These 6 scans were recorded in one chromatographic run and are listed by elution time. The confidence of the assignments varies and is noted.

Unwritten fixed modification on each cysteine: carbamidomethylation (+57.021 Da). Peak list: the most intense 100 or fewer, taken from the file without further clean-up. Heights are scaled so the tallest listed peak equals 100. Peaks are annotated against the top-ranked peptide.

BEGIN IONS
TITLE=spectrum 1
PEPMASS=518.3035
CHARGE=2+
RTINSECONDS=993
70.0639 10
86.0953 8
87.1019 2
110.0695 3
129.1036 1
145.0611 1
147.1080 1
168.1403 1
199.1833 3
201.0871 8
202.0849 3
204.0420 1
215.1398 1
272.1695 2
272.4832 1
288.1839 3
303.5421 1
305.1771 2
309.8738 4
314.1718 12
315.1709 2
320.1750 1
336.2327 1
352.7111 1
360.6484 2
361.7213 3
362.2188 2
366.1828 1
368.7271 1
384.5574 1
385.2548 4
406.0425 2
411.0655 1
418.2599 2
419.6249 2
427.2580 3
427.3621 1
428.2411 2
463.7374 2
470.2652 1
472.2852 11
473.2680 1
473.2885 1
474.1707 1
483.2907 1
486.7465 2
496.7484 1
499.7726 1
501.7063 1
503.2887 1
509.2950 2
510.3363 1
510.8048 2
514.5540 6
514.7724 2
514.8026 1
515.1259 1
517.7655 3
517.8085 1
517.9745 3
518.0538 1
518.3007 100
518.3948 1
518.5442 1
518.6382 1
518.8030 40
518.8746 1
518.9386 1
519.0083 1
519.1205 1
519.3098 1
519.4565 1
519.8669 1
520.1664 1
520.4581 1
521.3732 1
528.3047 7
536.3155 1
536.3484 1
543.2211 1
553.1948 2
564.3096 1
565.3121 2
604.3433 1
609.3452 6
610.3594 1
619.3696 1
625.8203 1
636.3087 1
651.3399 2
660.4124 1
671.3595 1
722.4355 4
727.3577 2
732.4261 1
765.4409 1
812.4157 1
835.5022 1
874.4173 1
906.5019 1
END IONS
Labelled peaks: 272.1695 y2+, 385.2548 y3+, 472.2852 y4+, 609.3452 y5+, 305.1771 y5++, 722.4355 y6+, 361.7213 y6++, 835.5022 y7+, 418.2599 y7++, 201.0871 b2+, 314.1718 b3+, 427.2580 b4+, 564.3096 b5+, 651.3399 b6+, 352.7111 y6-H2O++, 536.3155 a5+, 509.2950 prec-H2O++, 518.3007 prec++, 70.0639 immonium P, 86.0953 immonium L/I, 110.0695 immonium H, 473.2885 y4+ isotope
Candidate peptides:
#1 AELLHSLPR, firm
Mass error: +5.0 ppm; Bonds covered: 6 of 8; Observed mass: 1034.592 Da

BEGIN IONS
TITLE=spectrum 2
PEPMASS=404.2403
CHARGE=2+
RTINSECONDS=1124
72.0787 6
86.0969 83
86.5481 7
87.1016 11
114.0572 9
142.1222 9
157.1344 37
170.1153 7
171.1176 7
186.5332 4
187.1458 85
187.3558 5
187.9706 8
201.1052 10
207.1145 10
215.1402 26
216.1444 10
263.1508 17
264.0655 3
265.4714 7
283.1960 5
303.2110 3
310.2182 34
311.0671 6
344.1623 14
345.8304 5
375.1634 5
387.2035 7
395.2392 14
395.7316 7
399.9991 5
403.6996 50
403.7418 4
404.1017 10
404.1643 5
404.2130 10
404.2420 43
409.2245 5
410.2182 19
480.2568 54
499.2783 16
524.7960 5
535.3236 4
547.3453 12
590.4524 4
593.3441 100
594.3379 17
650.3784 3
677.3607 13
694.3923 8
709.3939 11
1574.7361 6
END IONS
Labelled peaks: 409.2245 y3+, 480.2568 y4+, 593.3441 y5+, 694.3923 y6+, 215.1402 b2+, 677.3607 y6-NH3+, 310.2182 b3-H2O+, 187.1458 a2+, 395.2392 prec-H2O++, 395.7316 prec-NH3++, 404.2420 prec++, 86.0969 immonium L/I, 87.1016 immonium L/I isotope, 216.1444 b2+ isotope
Candidate peptides:
#1 ITIAFSR, speculative
#2 LTLAFSR, speculative
The I/L forms fit the peaks equally well.
Observed mass: 806.466 Da

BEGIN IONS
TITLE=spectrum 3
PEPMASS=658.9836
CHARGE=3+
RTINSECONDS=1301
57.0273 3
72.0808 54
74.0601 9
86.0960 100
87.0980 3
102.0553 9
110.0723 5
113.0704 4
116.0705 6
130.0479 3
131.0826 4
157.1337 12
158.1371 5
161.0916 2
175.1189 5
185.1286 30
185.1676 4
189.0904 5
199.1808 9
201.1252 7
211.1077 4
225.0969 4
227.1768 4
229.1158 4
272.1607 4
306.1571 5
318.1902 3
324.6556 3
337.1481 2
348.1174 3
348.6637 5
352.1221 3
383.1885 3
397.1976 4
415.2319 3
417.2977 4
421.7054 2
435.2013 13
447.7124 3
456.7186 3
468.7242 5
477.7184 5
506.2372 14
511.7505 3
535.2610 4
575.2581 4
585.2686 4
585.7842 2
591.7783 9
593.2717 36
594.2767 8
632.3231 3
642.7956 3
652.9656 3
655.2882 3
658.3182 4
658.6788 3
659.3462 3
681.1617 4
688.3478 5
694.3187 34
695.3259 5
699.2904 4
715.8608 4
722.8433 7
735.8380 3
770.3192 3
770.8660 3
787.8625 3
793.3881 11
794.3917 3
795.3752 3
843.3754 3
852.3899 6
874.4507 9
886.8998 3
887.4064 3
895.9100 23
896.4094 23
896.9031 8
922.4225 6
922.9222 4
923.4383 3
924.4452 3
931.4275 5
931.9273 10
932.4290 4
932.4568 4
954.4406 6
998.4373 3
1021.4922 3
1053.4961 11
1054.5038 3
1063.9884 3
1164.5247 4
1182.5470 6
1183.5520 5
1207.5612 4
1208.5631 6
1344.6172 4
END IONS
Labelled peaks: 175.1189 y1+, 306.1571 y2+, 435.2013 y3+, 506.2372 y4+, 593.2717 y5+, 694.3187 y6+, 793.3881 y7+, 397.1976 y7++, 922.4225 y8+, 1021.4922 y9+, 1207.5612 y11+, 1344.6172 y12+, 787.8625 y14++, 852.3899 y15++, 895.9100 y16++, 931.4275 y17++, 185.1286 b2+, 272.1607 b3+, 954.4406 b9+, 477.7184 b9++, 1053.4961 b10+, 1182.5470 b11+, 591.7783 b11++, 770.8660 b15++, 575.2581 y5-H2O+, 843.3754 y15-H2O++, 886.8998 y16-H2O++, 383.1885 b4-H2O+, 468.7242 b9-H2O++, 1164.5247 b11-H2O+, 157.1337 a2+, 652.9656 prec-H2O+++, 201.1252 internal VT, 72.0808 immonium V, 74.0601 immonium T, 86.0960 immonium L/I, 102.0553 immonium E, 110.0723 immonium H, 87.0980 immonium L/I isotope, 594.2767 y5+ isotope, 695.3259 y6+ isotope, 794.3917 y7+ isotope, 887.4064 y16-H2O++ isotope, 896.4094 y16++ isotope, 896.9031 y16++ 2nd isotope, 931.9273 y17++ isotope, 932.4290 y17++ 2nd isotope, 1054.5038 b10+ isotope, 1183.5520 b11+ isotope
Candidate peptides:
#1 IASEMVHDAVEVTSAEMR, firm
Mass error: +5.2 ppm; Bonds covered: 15 of 17; Observed mass: 1973.929 Da

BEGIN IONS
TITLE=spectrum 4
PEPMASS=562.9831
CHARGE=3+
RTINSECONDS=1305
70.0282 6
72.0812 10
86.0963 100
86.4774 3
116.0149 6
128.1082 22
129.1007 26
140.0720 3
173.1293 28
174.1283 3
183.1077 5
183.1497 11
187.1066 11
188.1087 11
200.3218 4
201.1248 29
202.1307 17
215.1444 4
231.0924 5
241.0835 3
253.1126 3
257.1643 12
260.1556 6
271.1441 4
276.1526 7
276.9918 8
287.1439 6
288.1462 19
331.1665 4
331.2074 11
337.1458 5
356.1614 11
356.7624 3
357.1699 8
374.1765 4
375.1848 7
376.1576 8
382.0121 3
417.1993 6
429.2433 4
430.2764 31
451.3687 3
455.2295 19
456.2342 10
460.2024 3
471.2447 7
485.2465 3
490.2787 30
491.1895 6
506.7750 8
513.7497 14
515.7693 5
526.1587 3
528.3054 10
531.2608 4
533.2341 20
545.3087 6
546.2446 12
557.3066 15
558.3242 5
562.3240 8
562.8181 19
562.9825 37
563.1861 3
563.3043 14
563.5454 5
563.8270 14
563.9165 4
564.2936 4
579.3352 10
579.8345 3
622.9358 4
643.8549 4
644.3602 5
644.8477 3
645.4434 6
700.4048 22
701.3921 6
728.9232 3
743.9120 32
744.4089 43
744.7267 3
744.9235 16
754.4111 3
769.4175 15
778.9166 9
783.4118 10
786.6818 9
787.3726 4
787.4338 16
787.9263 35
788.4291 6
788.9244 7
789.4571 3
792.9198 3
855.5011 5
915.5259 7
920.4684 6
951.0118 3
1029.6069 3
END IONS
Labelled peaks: 331.2074 y3+, 430.2764 y4+, 545.3087 y5+, 787.4338 y7+, 915.5259 y8+, 579.3352 y10++, 643.8549 y11++, 700.4048 y12++, 743.9120 y13++, 201.1248 b2+, 257.1643 y2-NH3+, 769.4175 y7-H2O+, 778.9166 y14-NH3++, 754.4111 b7-H2O+, 506.7750 b9-NH3++, 173.1293 a2+, 260.1556 a3+, 557.3066 prec-NH3+++, 562.9825 prec+++, 417.1993 internal SSIE, 72.0812 immonium V, 86.0963 immonium L/I, 579.8345 y10++ isotope, 644.3602 y11++ isotope, 744.4089 y13++ isotope
Candidate peptides:
#1 LSSIEELKEIDVGVR, firm
Mass error: +4.4 ppm; Bonds covered: 9 of 14; Observed mass: 1685.927 Da

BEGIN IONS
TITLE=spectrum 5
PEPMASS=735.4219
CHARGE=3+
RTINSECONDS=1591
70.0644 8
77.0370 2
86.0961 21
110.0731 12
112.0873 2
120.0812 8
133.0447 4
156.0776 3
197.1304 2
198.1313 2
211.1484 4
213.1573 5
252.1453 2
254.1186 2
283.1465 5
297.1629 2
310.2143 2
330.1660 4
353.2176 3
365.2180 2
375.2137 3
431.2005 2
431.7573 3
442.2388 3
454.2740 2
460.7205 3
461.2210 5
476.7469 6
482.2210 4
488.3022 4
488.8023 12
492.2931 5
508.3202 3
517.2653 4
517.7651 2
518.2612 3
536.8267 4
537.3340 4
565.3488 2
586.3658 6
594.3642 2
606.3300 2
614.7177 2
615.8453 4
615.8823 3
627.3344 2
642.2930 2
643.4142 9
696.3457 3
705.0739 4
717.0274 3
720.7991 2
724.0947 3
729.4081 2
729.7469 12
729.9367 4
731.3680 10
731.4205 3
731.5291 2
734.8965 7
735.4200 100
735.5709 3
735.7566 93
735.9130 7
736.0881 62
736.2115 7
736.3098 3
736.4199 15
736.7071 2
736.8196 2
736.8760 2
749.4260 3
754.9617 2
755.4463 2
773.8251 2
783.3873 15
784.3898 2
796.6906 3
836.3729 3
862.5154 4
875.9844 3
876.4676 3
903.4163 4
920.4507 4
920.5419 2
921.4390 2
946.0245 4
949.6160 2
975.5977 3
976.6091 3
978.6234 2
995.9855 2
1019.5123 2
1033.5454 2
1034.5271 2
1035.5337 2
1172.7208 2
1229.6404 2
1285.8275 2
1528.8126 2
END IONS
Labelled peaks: 482.2210 y3+, 696.3457 y5+, 783.3873 y6+, 920.4507 y7+, 460.7205 y7++, 1033.5454 y8+, 517.2653 y8++, 1229.6404 y10+, 875.9844 y15++, 454.2740 b4+, 749.4260 b7+, 375.2137 b7++, 862.5154 b8+, 431.7573 b8++, 975.5977 b9+, 488.3022 b9++, 536.8267 b10++, 586.3658 b11++, 754.9617 b14++, 903.4163 y7-NH3+, 606.3300 y10-H2O++, 731.4205 b7-H2O+, 729.4081 prec-H2O+++, 729.7469 prec-NH3+++, 735.4200 prec+++, 213.1573 internal VL, 310.2143 internal LPV, 70.0644 immonium P, 86.0961 immonium L/I, 110.0731 immonium H, 112.0873 immonium R-NH3, 120.0812 immonium F, 517.7651 y8++ isotope, 735.7566 prec+++ isotope, 736.0881 prec+++ 2nd isotope, 736.4199 prec+++ 3rd isotope, 784.3898 y6+ isotope, 976.6091 b9+ isotope
Candidate peptides:
#1 SPLRPPTILPVLHSTLFCR, firm
Mass error: +6.3 ppm; Bonds covered: 10 of 18; Observed mass: 2203.244 Da

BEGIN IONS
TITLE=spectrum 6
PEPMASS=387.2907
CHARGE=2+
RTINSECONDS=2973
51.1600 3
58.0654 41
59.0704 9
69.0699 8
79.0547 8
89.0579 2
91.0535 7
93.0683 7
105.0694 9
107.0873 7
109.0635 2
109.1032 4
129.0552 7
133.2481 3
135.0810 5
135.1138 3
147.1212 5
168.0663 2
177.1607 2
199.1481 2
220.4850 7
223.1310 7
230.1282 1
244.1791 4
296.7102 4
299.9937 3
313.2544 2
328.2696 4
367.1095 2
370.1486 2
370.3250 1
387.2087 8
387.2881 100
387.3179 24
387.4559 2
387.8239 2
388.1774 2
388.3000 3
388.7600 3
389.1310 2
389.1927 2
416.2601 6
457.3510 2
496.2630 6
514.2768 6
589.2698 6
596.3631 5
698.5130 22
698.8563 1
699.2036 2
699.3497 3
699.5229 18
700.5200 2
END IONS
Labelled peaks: no ion series assigned
Candidate peptides: unidentified
Observed mass: 772.567 Da

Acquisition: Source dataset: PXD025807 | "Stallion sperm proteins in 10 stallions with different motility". The specimen is from Equus caballus. Recorded for this sample: material: spermatozoa; method: reversed-phase UHPLC, positive ESI, Q-TOF, auto MS/MS, label-free. Digestion enzyme: trypsin. The data were collected using CID fragmentation.